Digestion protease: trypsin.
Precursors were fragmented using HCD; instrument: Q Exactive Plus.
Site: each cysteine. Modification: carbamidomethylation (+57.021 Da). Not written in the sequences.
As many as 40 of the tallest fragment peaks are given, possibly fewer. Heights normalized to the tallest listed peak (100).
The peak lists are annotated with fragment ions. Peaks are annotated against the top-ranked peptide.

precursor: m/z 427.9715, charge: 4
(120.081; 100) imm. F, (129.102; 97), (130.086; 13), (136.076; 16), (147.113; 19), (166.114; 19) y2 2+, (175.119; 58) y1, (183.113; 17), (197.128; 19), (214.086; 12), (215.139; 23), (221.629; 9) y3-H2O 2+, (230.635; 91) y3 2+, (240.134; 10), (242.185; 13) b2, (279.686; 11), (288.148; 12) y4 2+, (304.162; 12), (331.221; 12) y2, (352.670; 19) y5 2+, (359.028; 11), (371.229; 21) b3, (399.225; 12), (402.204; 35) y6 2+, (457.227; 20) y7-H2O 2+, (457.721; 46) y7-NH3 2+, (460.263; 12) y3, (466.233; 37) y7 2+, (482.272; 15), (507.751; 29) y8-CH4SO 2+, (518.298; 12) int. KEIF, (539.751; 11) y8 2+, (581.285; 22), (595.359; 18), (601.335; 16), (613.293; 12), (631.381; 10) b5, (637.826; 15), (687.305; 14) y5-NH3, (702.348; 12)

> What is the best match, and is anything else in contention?
LKEIFM(ox)QVEDERR (confidence 99%)

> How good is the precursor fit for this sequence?
Since the calculated m/z is 427.9726, the error works out to -2.6 ppm.

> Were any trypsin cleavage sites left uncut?
The peptide has 2, after K2 and R12.

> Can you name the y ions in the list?
y1, y2, y3, y4, y5, y6, y7 and y8.

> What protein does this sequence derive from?
Myosin-10 (Myh10, Q61879), residues 1851 to 1863.